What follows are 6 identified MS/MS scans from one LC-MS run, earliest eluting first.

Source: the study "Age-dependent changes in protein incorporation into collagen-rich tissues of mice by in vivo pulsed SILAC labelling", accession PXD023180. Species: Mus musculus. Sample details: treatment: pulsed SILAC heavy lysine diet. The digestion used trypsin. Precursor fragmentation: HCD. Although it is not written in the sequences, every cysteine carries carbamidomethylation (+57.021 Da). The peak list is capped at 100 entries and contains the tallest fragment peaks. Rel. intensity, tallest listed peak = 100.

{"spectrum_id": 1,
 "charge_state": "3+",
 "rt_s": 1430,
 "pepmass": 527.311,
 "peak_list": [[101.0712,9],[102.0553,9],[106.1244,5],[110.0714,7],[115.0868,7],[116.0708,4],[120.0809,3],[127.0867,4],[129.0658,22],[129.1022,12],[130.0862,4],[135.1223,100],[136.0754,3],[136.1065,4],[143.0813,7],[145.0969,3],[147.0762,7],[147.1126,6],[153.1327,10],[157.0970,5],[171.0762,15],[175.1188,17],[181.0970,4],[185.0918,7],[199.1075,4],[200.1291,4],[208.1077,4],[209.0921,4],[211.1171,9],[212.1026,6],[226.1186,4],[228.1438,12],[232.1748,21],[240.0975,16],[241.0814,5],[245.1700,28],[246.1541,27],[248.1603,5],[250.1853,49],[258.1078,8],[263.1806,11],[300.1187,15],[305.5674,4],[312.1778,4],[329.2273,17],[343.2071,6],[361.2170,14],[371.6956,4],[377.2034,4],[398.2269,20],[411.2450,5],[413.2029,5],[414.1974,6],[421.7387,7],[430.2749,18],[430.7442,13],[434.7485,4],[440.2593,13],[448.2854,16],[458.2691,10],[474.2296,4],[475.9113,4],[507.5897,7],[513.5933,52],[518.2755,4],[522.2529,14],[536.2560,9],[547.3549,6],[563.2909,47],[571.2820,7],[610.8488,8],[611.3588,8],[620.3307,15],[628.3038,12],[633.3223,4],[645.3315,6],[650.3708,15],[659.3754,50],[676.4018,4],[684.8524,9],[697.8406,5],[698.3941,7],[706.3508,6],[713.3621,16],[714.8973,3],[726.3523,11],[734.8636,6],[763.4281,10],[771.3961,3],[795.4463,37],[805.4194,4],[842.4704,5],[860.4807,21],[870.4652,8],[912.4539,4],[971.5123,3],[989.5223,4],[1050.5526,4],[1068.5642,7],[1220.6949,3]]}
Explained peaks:
  135.1223 y1-H2O
  659.3754 y12²⁺
  250.1853 y2
  245.1700 b2-H2O
  246.1541 b2-NH3
  232.1748 y2-H2O
  860.4807 y8
  430.2749 y4-H2O
  329.2273 PPK(+6.02) internal
  448.2854 y4
  650.3708 y12-H2O²⁺
  361.2170 PK(+6.02)E internal
  430.7442 y8²⁺
  440.2593 b4-NH3
  263.1806 b2
  458.2691 PPK(+6.02)E internal
  763.4281 y7
  153.1327 y1
  102.0553 imm(E)
  101.0712 imm(Q)
  610.8488 y11²⁺
  421.7387 y8-H2O²⁺
  547.3549 y5
  343.2071 b3-NH3
  842.4704 y8-H2O
  413.2029 PSEV internal
  989.5223 y9
  136.1065 y1-NH3
  676.4018 y6
  1220.6949 y11
  714.8973 y13-NH3²⁺
  971.5123 y9-H2O
Top hit: K(+6.02)QPPK(+6.02)EPSEVPTPK(+6.02)
Confidence in the match: firm
Other contenders: none close
Chemical formula: C52[13C]18H116N18O22
Backbone bonds with an ion: 10 of 13
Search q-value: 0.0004

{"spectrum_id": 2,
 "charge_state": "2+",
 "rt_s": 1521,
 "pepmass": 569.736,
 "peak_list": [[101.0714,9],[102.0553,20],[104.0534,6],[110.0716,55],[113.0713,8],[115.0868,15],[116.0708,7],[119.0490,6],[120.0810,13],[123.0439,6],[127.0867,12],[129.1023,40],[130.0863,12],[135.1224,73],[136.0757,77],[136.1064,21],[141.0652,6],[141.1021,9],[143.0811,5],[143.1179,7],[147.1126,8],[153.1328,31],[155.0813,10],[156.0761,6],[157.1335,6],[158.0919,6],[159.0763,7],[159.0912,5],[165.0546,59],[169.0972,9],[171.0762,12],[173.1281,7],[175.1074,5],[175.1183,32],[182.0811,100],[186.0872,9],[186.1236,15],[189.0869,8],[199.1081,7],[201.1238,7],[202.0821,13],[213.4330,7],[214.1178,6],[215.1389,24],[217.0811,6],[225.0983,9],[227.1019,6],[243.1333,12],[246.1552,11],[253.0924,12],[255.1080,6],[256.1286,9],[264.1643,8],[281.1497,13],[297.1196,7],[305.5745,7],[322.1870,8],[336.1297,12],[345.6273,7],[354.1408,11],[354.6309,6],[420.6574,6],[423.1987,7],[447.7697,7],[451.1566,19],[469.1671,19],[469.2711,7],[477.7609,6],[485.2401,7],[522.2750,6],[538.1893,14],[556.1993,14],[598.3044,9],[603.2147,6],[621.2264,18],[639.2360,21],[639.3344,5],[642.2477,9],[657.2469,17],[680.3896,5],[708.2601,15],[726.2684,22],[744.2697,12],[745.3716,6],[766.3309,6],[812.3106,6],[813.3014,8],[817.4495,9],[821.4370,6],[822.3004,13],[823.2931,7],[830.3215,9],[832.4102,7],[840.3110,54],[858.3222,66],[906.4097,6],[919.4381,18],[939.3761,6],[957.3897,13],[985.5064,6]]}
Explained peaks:
  182.0811 y1
  136.0757 imm(Y)
  858.3222 b8
  110.0716 imm(H)
  840.3110 b8-H2O
  726.2684 b7-H2O
  639.2360 b6-H2O
  102.0553 a1
  451.1566 b4-H2O
  469.1671 b4
  657.2469 b6
  186.1236 NV-CO internal
  556.1993 b5
  538.1893 b5-H2O
  957.3897 b9
  202.0821 SN internal
  281.1497 y2
  253.0924 HD internal
  336.1297 b3-H2O
  354.1408 b3
  830.3215 a8
  225.0983 SH internal
  189.0869 a2
  939.3761 b9-H2O
  420.6574 b8-H2O²⁺
  214.1178 NV internal
  217.0811 b2
Top hit: ESHDSTSNVY
Confidence in the match: firm
Other contenders: none close
Chemical formula: C46H67N13O21
Backbone bonds with an ion: 7 of 9
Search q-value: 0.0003
Protein: Myosin-binding protein C, fast-type (Mybpc2, Q5XKE0)

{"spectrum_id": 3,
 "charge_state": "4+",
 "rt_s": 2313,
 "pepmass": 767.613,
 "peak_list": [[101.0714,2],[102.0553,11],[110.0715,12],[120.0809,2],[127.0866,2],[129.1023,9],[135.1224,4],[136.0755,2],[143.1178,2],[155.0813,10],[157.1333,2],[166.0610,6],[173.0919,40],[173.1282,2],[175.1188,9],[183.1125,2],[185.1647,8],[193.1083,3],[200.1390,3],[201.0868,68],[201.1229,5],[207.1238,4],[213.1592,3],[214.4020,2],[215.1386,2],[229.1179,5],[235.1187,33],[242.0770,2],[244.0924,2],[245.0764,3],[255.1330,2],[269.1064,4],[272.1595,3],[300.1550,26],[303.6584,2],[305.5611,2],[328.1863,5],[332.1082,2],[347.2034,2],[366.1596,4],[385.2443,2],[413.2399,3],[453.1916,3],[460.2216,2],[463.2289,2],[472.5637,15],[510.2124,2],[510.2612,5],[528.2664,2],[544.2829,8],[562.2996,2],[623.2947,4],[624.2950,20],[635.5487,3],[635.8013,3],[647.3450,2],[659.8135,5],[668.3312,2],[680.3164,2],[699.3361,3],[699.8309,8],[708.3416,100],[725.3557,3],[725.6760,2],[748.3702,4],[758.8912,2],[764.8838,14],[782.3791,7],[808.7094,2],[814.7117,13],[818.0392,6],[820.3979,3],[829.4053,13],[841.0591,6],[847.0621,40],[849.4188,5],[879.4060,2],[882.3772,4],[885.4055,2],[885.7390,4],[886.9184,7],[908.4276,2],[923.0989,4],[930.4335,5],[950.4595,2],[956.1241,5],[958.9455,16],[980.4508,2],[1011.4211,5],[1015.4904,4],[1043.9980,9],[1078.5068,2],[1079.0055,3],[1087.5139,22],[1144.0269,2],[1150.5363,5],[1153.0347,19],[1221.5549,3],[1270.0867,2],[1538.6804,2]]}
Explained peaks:
  708.3416 y14²⁺
  201.0868 b2
  173.0919 a2
  847.0621 y25³⁺
  235.1187 PH internal
  300.1550 b3
  1087.5139 y22²⁺
  624.2950 PHMSGL internal isotope
  1153.0347 y23²⁺
  958.9455 y19²⁺
  472.5637 y14³⁺
  764.8838 y15²⁺
  829.4053 y16²⁺
  814.7117 y24³⁺
  110.0715 imm(H)
  102.0553 imm(E)
  155.0813 PG internal
  1043.9980 y21²⁺
  175.1188 y1
  699.8309 y14-NH3²⁺
  185.1647 VI-CO internal
  782.3791 y8
  886.9184 y17²⁺
  930.4335 y18²⁺
  328.1863 VID internal
  956.1241 y28³⁺
  229.1179 EV internal
  510.2612 y4
  659.8135 y13²⁺
  201.1229 EV-CO internal
  366.1596 PHM internal
  923.0989 y27³⁺
  623.2947 PHMSGL internal
  207.1238 PH-CO internal
  269.1064 HM internal
  1015.4904 y20²⁺
  885.7390 y26³⁺ isotope
  1079.0055 y22-NH3²⁺
  245.0764 N(+0.98)E internal
  453.1916 PHMS internal
  820.3979 y16-H2O²⁺
  725.3557 y7
  699.3361 y14-H2O²⁺
  213.1592 VI internal
  413.2399 b4
  272.1595 a3
  1221.5549 y24²⁺
  1270.0867 y25²⁺
  136.0755 imm(Y)
  980.4508 b9
  510.2124 PHMSG internal
  1078.5068 y22-H2O²⁺
  385.2443 a4
  463.2289 IDPH internal
  528.2664 b5
  460.2216 y9²⁺
  1144.0269 y23-H2O²⁺
  332.1082 SN(+0.98)E internal
  885.4055 y26³⁺
  668.3312 y6
  127.0866 PG-CO internal
  1538.6804 b15
  347.2034 y3
Top hit: AEVIDPHMSGLGSN(+0.98)EIPGREGHGGSAYATR as its M+1 isotope
Confidence in the match: good
Other contenders: none close
Chemical formula: C128H200N40O46S
Backbone bonds with an ion: 23 of 29
Protein: Matrix extracellular phosphoglycoprotein (Mepe, Q8K4L6)

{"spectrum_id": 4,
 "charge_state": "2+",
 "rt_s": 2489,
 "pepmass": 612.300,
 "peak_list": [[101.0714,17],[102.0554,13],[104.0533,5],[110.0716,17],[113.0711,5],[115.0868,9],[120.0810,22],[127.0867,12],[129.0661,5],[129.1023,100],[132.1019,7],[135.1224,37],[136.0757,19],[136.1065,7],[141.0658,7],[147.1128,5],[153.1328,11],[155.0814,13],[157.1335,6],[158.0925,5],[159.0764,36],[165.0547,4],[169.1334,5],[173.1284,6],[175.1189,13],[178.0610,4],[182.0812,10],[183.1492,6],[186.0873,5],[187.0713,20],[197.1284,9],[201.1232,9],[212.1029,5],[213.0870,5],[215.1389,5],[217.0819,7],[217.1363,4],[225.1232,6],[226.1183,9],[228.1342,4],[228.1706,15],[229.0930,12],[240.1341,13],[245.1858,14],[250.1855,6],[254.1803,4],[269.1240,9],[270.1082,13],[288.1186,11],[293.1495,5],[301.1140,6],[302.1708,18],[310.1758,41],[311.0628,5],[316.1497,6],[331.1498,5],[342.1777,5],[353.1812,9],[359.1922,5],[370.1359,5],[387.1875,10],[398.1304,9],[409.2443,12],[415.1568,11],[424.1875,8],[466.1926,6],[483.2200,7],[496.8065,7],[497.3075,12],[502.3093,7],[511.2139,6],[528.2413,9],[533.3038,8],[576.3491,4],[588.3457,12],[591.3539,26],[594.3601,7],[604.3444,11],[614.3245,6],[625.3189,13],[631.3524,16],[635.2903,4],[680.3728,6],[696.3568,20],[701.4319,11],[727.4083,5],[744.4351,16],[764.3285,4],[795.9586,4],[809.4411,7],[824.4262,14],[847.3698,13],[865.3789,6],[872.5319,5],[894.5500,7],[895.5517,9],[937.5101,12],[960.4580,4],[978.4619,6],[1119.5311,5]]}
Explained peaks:
  310.1758 y2
  159.0764 a2
  696.3568 y6
  187.0713 b2
  136.0757 imm(Y)
  625.3189 y5
  102.0554 imm(E)
  270.1082 ASE-H2O internal
  409.2443 y3
  288.1186 ASE internal
  415.1568 b4
  387.1875 ASEV internal
  182.0812 y1
  398.1304 b4-NH3
  528.2413 b5
  809.4411 y7
  301.1140 b3
  511.2139 b5-NH3
  316.1497 SEV internal
  342.1777 NNL internal
  293.1495 y2-NH3
Top hit: DANNLASEVKY
Confidence in the match: firm
Other contenders: none close
Chemical formula: C52H82N14O20
Backbone bonds with an ion: 8 of 10
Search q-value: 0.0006

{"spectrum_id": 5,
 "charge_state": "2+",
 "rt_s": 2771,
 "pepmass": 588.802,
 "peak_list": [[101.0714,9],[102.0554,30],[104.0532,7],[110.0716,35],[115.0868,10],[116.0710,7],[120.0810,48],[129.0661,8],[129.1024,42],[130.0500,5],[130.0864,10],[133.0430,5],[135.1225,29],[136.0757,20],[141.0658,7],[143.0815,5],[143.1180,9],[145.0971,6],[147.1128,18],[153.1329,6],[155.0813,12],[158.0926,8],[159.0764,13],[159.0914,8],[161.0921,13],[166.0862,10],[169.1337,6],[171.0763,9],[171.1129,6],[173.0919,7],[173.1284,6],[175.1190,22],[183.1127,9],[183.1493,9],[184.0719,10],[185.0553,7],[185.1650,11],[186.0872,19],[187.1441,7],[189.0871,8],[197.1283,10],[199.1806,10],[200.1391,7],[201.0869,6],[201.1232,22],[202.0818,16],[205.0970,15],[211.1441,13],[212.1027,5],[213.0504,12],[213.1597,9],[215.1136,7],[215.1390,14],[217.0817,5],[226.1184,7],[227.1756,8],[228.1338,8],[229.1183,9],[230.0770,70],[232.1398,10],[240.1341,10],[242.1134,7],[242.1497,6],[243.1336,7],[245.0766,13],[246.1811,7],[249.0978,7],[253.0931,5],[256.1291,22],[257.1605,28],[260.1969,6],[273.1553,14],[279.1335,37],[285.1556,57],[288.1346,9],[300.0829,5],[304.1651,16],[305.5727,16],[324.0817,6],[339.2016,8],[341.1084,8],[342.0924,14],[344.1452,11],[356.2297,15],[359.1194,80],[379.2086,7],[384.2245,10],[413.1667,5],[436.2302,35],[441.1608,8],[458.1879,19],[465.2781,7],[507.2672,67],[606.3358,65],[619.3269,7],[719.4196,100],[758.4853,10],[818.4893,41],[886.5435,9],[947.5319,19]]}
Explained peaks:
  719.4196 y7
  359.1194 b3
  230.0770 b2
  507.2672 y5
  606.3358 y6
  120.0810 imm(F)
  818.4893 y8
  436.2302 y4
  102.0554 imm(E)
  175.1190 y1
  201.1232 EV-CO internal
  947.5319 y9
  458.1879 b4
  202.0818 a2
  205.0970 GF internal
  342.0924 b3-NH3
  245.0766 DE internal
  213.0504 b2-NH3
  185.1650 VL-CO internal
  344.1452 DEV internal
  232.1398 y2
  213.1597 VL internal
  101.0714 AG-CO internal
  143.1180 VA-CO internal
  229.1183 EV internal
  441.1608 b4-NH3
  158.0926 y1-NH3
  341.1084 b3-H2O
  129.0661 AG internal
  228.1338 VAG internal
  215.1136 y2-NH3
  379.2086 y3
  171.1129 VA internal
  217.0817 DE-CO internal
Top hit: NDEVLVAGFGR
Confidence in the match: firm
Other contenders: none close
Chemical formula: C51H81N15O17
Backbone bonds with an ion: 9 of 10
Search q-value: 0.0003
Protein: Small ribosomal subunit protein uS12 (Rps23, P62267)

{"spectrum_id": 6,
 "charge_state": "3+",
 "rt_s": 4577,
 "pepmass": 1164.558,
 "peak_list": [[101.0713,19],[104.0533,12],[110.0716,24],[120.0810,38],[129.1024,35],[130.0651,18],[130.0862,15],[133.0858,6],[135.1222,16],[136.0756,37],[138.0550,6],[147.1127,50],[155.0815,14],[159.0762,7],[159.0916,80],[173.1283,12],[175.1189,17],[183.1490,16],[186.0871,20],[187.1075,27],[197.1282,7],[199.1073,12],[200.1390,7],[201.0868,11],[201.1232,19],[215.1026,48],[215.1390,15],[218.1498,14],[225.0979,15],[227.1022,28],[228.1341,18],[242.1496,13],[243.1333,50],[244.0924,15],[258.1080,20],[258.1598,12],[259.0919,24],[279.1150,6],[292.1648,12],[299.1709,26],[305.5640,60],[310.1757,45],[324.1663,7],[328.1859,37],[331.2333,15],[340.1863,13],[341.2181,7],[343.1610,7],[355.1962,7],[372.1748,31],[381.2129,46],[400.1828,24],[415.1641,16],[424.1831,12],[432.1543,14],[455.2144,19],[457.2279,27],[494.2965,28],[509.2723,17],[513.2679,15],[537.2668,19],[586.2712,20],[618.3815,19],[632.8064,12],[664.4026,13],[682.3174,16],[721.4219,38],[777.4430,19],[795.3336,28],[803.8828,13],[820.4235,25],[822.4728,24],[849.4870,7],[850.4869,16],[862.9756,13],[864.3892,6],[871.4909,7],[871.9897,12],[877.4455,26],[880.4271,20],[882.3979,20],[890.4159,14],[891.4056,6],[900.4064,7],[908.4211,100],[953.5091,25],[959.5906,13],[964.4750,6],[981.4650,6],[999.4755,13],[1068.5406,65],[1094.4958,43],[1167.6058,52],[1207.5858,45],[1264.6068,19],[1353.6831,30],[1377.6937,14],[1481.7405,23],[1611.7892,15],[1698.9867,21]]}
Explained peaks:
  908.4211 b9
  159.0916 imm(W)
  1068.5406 y10
  1167.6058 y11
  147.1127 y1
  215.1026 VD internal
  381.2129 y3
  310.1757 y2
  1207.5858 b11
  1094.4958 b10
  721.4219 y7
  136.0756 imm(Y)
  129.1024 y1-H2O
  1353.6831 y12
  494.2965 y4
  795.3336 b8
  187.1075 SV internal
  299.1709 ANI internal
  953.5091 y9
  400.1828 GLND internal
  110.0716 imm(H)
  822.4728 y8
  1481.7405 y14
  186.0871 AN internal
  880.4271 a9
  258.1080 AEG internal
  1264.6068 b12
  228.1341 NI internal
  130.0862 y1-NH3
  225.0979 b2
  1377.6937 b13
  890.4159 b9-H2O
  432.1543 NDMA internal
  664.4026 y6
  803.8828 b15²⁺
  292.1648 y2-H2O
  104.0533 imm(M)
  632.8064 b12²⁺
  201.0868 AE internal
  341.2181 GGLL internal
  159.0762 TG internal
  324.1663 b3
  343.1610 LND internal
  200.1390 NI-CO internal
Top hit: HSVGNDANIWLGLNDMAAEGAWVDMTGGLLAYK as its M+2 isotope
Confidence in the match: firm
Other contenders: none close
Chemical formula: C154H233N41O48S2
Backbone bonds with an ion: 21 of 32
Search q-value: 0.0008
Protein: Tetranectin (Clec3b, P43025)